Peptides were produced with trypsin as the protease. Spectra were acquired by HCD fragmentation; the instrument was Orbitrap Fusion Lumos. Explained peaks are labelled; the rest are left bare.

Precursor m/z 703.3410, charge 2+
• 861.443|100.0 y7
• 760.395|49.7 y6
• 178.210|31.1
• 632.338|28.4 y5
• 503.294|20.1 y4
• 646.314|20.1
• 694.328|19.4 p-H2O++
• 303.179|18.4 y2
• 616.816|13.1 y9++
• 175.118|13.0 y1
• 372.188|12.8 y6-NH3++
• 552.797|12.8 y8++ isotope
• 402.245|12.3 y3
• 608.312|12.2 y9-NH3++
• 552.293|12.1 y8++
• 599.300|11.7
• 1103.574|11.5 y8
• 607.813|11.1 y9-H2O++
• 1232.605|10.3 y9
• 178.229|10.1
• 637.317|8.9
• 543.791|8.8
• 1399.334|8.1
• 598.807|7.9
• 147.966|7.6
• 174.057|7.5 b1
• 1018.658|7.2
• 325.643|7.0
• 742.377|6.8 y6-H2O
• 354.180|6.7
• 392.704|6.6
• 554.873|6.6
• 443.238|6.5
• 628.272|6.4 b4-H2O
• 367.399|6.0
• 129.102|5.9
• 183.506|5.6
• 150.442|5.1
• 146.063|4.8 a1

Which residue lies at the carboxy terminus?
That is arginine (R).

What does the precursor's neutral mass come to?
1404.667 Da, obtained as 2 × (m/z − 1.00728).

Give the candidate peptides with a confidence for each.
1. (+42.01)-MEK(+114.04)TQETVQR - 99%